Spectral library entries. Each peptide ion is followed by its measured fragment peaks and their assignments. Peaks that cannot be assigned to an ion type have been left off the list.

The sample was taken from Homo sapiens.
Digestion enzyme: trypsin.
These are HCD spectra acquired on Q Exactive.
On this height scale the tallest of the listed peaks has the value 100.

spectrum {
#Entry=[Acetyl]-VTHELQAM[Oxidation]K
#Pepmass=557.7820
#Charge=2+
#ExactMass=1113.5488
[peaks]
101.07 <5> imm. Q
110.07 <76> imm. H
114.09 <100> a1
129.10 <64> y1-H2O
130.09 <31> y1-NH3
147.11 <38> y1
215.14 <38> a2
225.12 <65> b2-H2O
230.15 <8> y2-CH4SO
239.11 <19> int. TH
243.13 <13> b2
267.11 <19> int. HE
294.15 <17> y2
301.19 <13> y3-CH4SO
362.18 <29> b3-H2O
365.18 <21> y3
380.19 <20> b3
404.72 <63> y7-CH4SO++
436.72 <68> y7++
455.24 <17> y8-CH4SO++
481.24 <5> a4
487.24 <7> y8++
491.22 <16> b4-H2O
493.24 <7> y4
508.25 <15> int. HELQ
509.23 <23> b4
525.78 <17> prec-CH4SO++
542.33 <20> y5-CH4SO
548.78 <19> prec-H2O++
606.33 <26> y5
622.32 <16> b5
671.37 <37> y6-CH4SO
717.35 <6> y6-H2O
735.37 <36> y6
750.37 <6> b6
808.43 <67> y7-CH4SO
821.41 <17> b7
872.43 <61> y7
909.47 <6> y8-CH4SO
973.48 <7> y8
}
Reliability: 90%